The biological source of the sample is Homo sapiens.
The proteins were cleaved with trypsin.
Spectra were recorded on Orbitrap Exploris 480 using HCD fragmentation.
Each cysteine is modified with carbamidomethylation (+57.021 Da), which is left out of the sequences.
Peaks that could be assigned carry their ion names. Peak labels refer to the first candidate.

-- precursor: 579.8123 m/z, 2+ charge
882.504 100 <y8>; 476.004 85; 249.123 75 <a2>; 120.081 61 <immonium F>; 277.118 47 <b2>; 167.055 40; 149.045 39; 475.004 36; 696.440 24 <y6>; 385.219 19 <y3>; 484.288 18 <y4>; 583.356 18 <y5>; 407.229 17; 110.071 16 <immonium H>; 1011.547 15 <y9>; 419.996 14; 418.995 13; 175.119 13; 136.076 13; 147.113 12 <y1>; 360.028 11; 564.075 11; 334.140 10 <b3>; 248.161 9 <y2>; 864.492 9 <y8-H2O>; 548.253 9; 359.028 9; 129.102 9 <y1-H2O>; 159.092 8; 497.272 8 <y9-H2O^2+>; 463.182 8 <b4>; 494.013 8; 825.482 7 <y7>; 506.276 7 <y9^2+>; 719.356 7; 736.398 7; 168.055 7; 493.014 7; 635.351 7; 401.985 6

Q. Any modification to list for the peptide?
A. No, none.

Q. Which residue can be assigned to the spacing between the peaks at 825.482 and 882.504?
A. The two peaks differ by 57.022; this matches glycine (G), residue mass 57.021.

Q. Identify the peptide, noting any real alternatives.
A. FEGEIVVHTK
Chance of being right: 99%
Runners-up: none in contention